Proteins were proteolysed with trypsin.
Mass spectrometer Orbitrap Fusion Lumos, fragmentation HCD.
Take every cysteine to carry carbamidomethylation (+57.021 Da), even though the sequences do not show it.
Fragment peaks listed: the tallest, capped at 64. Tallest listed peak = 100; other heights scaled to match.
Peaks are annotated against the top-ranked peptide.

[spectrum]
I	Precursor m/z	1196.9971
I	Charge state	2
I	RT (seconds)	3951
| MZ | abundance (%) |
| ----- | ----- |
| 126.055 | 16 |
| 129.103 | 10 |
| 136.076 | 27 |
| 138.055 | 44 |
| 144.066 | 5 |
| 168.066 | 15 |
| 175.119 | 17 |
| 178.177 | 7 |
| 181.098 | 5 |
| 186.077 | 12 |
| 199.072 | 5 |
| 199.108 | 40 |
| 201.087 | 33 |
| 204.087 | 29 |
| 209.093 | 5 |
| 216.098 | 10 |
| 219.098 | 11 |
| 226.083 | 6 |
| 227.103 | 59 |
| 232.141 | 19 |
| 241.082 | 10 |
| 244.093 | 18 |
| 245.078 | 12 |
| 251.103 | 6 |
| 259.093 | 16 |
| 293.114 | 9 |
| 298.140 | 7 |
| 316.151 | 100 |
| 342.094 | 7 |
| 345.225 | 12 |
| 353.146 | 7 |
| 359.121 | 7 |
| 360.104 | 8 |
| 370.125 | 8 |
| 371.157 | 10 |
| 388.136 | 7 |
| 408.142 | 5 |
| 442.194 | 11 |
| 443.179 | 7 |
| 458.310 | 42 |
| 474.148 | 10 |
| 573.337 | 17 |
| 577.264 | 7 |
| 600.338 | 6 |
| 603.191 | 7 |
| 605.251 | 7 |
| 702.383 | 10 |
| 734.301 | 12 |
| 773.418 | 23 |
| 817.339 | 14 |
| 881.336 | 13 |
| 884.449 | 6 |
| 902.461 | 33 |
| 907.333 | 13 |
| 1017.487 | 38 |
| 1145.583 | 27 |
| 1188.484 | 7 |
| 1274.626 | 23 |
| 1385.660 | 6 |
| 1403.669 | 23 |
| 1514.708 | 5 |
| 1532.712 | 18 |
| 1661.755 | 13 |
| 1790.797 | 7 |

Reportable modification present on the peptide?
No, nothing to report.

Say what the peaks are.
y1 +R at 175.119, y2 +G at 232.141, y3 +L at 345.225, y4 +L at 458.310, y5 +D at 573.337, y6 +E at 702.383, y7 +A at 773.418, y8 +E at 902.461, y9 +D at 1017.487, y10 +K at 1145.583, y11 +E at 1274.626, y12 +E at 1403.669, y13 +E at 1532.712, y14 +E at 1661.755, y15 +E at 1790.797, b2 +NE at 244.093, b3 +D at 359.121, b4 +D at 474.148, b5 +E at 603.191, y8-H2O at 884.449, y12-H2O at 1385.660, y13-H2O at 1514.708, b2-H2O at 226.083, b3-NH3 at 342.094, a2 at 216.098, precursor-NH3 2+ at 1188.484, int EDD at 360.104, int EEE-H2O at 370.125, int EEE at 388.136

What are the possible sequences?
NEDDEEEEEEKDEAEDLLGR
Confidence: confident
Alternatives: n/a